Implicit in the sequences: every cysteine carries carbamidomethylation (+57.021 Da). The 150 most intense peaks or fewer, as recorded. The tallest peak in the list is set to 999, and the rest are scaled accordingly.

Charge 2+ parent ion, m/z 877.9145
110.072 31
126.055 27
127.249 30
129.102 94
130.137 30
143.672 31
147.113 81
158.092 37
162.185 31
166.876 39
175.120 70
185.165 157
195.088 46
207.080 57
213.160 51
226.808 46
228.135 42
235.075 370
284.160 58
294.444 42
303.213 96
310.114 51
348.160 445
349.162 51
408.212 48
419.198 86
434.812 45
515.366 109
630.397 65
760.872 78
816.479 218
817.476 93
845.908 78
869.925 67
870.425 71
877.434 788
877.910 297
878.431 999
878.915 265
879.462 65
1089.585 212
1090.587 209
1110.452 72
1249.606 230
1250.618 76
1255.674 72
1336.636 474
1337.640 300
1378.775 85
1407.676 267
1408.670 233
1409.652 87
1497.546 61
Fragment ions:
147.113  y1 +K
303.213  y2 +R
515.366  y4 +IV
630.397  y5 +D
816.479  y6 +W
1089.585  y9 +GTD
1249.606  y10 +C
1336.636  y11 +S
1407.676  y12 +A
760.872  y13²⁺ +L
235.075  b2 +M[+15.9949]S
348.160  b3 +L
419.198  b4 +A
129.102  y1-H2O
284.160  b3-CH4SO
207.080  a2
185.165  internal IV-CO
213.160  internal IV
349.162  b3+i
817.476  y6+i
1090.587  y9+i
1250.618  y10+i
1337.640  y11+i
1408.670  y12+i
Interpretation: M[+15.9949]SLASCGTDWDIVRK - 99%
PTMs: oxidation on M1
Chemical formula: C73H119N21O25S2
Calculated mass: 1753.8127 Da
Mass error: +1.0 ppm
Cleavages seen: 10 of 14

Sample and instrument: Sampled organism(s): Homo sapiens. Recorded for this sample: strain: HEK293T; material: cells; method: Q Exactive, data-dependent MS/MS. For digestion, trypsin was used. MS2 fragmentation method: HCD.